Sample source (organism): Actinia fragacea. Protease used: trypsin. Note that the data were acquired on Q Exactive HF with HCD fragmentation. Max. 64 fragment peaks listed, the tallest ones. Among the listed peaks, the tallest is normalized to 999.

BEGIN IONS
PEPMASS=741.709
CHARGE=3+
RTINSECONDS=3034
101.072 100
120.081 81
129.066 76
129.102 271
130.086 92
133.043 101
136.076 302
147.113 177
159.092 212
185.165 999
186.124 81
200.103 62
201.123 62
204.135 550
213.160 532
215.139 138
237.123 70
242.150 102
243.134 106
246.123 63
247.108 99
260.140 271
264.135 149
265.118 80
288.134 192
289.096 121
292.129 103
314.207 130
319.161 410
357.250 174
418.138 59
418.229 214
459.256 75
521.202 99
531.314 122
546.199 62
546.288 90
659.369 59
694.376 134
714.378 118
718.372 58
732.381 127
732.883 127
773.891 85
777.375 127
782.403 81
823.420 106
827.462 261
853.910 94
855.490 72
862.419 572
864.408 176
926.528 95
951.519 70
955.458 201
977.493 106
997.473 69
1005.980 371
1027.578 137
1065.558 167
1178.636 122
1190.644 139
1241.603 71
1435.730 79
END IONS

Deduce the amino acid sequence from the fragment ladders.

Taking the precursor at m/z 741.709 with its charge of 3+, we get a neutral mass of 2222.105 Da.

Beginning at water plus a proton (19.018), read the y ions from the C-terminus:
y1 147.113: +128.095 = K
y2 204.135: +57.022 = G
y3 319.161: +115.026 = D
y4 418.229: +99.068 = V
y5 531.314: +113.085 = L/I
y6 694.376: +163.062 = Y
y7 823.420: +129.044 = E
y8 951.519: +128.099 = K
y9 1065.558: +114.039 = N
y10 1178.636: +113.078 = L/I
y12 1435.730: +257.094 = a mass that would fit C(+57.02) + P, or E + Q
Subtracting the last y ion from MH+: 787.38 = a stretch that the mass alone does not identify

b series, N-terminal end first, starting from the mass of a proton (1.007):
b2 213.160: +212.153 = a mass that would fit L/I + V
b3 314.207: +101.047 = T

b 314.207 plus y 1435.730 differs from the neutral mass plus two protons by 474.18 = a stretch that the mass alone does not identify

Result: {212.153}T{474.18}{257.094}LNKEYLVDGK, incomplete where a mass is shown. Read L as L or I.

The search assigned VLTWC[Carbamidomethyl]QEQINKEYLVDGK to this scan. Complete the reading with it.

- VL: calculated 212.152, observed 212.153
- WC[Carbamidomethyl]Q: calculated 474.169, observed 474.18
- EQ: calculated 257.101, observed 257.094
Calculated mass 2222.104 Da; observed 2222.105 Da.

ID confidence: 99%
Identified fragments:
101.072 immonium Q
129.102 y1-H2O
130.086 y1-NH3
133.043 immonium C(cam)
136.076 immonium Y
147.113 y1
159.092 immonium W
185.165 a2
186.124 y2-H2O
204.135 y2
213.160 b2
215.139 LT internal
242.150 QI internal
260.140 TW-CO internal
288.134 TW internal
289.096 C[Carbamidomethyl]Q internal
314.207 b3
319.161 y3
418.138 C[Carbamidomethyl]QE internal
418.229 y4
531.314 y5
546.199 C[Carbamidomethyl]QEQ internal
694.376 y6
718.372 y12^2
773.891 y13-NH3^2
782.403 y13^2
823.420 y7
853.910 y14-NH3^2
862.419 y14^2
951.519 y8
955.458 y15^2
997.473 y16-NH3^2
1005.980 y16^2
1065.558 y9
1178.636 y10
1435.730 y12